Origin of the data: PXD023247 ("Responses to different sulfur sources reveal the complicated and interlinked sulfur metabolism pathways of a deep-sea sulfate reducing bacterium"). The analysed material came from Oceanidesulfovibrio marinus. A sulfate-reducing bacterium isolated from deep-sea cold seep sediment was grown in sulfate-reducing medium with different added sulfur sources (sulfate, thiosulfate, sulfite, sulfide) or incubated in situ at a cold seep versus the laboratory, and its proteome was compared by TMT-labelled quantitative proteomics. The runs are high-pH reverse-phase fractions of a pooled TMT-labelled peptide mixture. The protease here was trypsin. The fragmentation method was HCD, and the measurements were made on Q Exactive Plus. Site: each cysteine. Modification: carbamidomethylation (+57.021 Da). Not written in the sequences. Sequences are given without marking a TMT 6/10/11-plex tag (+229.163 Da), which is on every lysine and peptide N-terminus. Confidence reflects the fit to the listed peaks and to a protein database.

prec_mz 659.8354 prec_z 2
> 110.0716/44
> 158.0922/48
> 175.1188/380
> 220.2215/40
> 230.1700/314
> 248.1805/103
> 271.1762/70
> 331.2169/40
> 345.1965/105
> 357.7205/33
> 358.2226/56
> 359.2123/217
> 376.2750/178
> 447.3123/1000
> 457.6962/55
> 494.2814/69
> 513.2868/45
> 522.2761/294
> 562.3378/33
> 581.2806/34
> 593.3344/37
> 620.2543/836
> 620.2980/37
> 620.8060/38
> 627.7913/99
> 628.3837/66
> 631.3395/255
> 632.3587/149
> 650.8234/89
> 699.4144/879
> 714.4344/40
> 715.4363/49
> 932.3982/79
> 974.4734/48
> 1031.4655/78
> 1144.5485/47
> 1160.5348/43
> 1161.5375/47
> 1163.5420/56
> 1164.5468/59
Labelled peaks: 175.1188 y1+ +R | 699.4144 y7+ | 974.4734 y9+ +CD | 345.1965 b1+ +D | 620.2543 b3+ +CD | 932.3982 b7+ | 1031.4655 b8+ +V | 1144.5485 b9+ +I | 158.0922 y1-NH3+ | 271.1762 y2-NH3+ | 650.8234 precursor-H2O++ | 230.1700 intact tag
Possible sequences: {"DCDPASGVIR": 0.99}
Modified residues: only the fixed ones
Calculated monoisotopic mass: 1317.6550 Da
Mass error: +1.0 ppm
Matched intensity: 48%
Residues whose order the peaks leave open: C2-D3, P4-G7